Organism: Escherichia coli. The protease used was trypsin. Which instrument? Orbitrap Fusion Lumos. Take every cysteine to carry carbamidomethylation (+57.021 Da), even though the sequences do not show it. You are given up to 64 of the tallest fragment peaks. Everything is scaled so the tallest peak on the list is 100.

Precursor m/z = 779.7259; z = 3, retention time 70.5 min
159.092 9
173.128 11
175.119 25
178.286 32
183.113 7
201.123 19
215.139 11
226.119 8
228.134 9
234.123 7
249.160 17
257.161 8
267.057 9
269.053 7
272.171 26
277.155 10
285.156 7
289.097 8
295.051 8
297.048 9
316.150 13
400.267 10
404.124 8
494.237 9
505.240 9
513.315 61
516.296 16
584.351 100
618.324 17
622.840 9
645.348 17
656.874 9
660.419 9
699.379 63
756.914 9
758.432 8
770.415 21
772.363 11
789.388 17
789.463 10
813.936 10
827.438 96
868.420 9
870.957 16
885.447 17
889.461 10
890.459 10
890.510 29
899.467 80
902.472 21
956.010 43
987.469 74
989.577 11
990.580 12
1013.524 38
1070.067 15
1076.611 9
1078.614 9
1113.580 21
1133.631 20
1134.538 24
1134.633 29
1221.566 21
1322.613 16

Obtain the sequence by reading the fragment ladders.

Since the precursor at m/z 779.7259 has charge 3+, its neutral mass is 2336.156 Da.

y ions read from the C-terminal end; the starting point is water plus a proton (19.018):
y1 175.119: +156.101 = R
y? 513.315: +338.196 = a stretch that the mass alone does not identify
y? 584.351: +71.036 = A
y? 699.379: +115.028 = D
y? 770.415: +71.036 = A
y? 827.438: +57.023 = G
y? 987.469: +160.031 = C(+57.02)
y? 1134.538: +147.069 = F
y? 1221.566: +87.028 = S
y? 1322.613: +101.047 = T
Delta (MH+ - last y): 1014.55 = a stretch that the mass alone does not identify

Reading from the N-terminal end, the b series starts at a proton (1.007):
b2 277.155: +276.148 = a gap consistent with L/I + Y
b4 505.240: +228.085 = a gap consistent with M + P, or N + N
b5 618.324: +113.084 = L/I
b7 789.388: +171.064 = a gap consistent with G + N
b8 902.472: +113.084 = L/I

Joining the ladders at b 902.472 and y 1322.613: 113.09 = L/I

Reading, N- to C-terminus: <gap 276.148><gap 228.085>L<gap 171.064>LLTSFCGADA<gap 338.196>R (unresolved stretches are given as masses). Leu and Ile weigh the same, so both are written L.

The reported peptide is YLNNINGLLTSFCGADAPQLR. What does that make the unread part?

The gap of 276.148 is YL, calculated 276.147.
The gap of 228.085 is NN, calculated 228.086.
The gap of 171.064 is NG, calculated 171.064.
The gap of 338.196 is PQL, calculated 338.195.
The whole peptide comes to 2336.158 Da, against 2336.156 measured.

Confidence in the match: confident
Labelled peaks: y5+ (584.351), y8+ (827.438), y9+ (987.469), y6+ (699.379), y4+ (513.315), y1+ (175.119), y10+ (1134.538), y11+ (1221.566), b8+ (902.472), y7+ (770.415), b8-NH3+ (885.447), b7+ (789.388), b5+ (618.324), a2+ (249.160), y12+ (1322.613), b7-NH3+ (772.363), LT internal (215.139), b2+ (277.155), b4+ (505.240), LN internal (228.134), y9++ (494.237), CGA internal (289.097), PQ internal (226.119), y4++ (257.161), CGAD internal (404.124), ING internal (285.156)